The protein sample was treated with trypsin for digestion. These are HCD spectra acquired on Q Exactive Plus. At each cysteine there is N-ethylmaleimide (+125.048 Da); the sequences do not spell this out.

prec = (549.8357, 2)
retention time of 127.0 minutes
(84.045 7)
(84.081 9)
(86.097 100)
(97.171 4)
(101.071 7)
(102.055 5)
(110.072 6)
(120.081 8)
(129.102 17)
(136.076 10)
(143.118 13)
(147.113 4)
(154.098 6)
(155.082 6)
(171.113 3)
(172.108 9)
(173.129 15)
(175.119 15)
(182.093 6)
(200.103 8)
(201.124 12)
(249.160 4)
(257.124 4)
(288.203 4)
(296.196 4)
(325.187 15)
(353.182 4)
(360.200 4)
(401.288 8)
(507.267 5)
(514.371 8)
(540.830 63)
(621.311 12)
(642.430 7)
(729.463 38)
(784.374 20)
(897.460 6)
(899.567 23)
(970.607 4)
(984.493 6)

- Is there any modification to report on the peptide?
  Modifications to report: none.

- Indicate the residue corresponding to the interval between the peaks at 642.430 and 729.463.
  Between the peaks lies a gap of 87.033, matching serine (S), for which the residue mass is 87.032.

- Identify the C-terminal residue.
  Arginine, R.

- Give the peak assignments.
  175.119 -> y1+ +R, 288.203 -> y2+ +I, 401.288 -> y3+ +L, 514.371 -> y4+ +I, 642.430 -> y5+ +Q, 729.463 -> y6+ +S, 899.567 -> y8+ +GI, 970.607 -> y9+ +A, 200.103 -> b2+ +QA, 257.124 -> b3+ +G, 182.093 -> b2-H2O+, 353.182 -> b4-NH3+, 101.071 -> a1+, 172.108 -> a2+, 540.830 -> precursor-H2O++, 143.118 -> int GI-CO, 171.113 -> int GI, 173.129 -> int IS-CO, 201.124 -> int IS, 84.045 -> immonium Q-NH3, 86.097 -> immonium L/I

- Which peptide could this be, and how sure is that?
  * QAGISQILIR 0.99